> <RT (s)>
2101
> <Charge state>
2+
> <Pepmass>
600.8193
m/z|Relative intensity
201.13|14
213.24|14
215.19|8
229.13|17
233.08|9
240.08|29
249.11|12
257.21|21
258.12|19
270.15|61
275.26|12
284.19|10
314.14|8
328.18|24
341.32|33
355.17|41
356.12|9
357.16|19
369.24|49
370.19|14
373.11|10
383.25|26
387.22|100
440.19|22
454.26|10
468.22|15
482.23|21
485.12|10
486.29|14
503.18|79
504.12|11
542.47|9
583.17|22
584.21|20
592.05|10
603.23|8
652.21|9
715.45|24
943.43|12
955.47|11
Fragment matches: 275.26 (y2), 503.18 (y4), 715.45 (y6), 943.43 (y8), 373.11 (b3), 486.29 (b4), 257.21 (y2-H2O), 240.08 (b2-H2O), 355.17 (b3-H2O), 468.22 (b4-H2O), 592.05 (precursor-H2O^2), 504.12 (y4+i)
Potential peptides:
* EQDIIVPMQK, very strong, 99%
Calculated mass: 1199.6220 Da
Measured neutral mass: 1199.624 Da

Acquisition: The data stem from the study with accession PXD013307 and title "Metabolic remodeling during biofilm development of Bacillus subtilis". Species of origin: Bacillus subtilis subsp. subtilis NCIB 3610 = ATCC 6051 = DSM 10. Enzymatic digestion was performed using trypsin. The fragments were produced by HCD. Expect fragment mass errors of up to 0.5 m/z.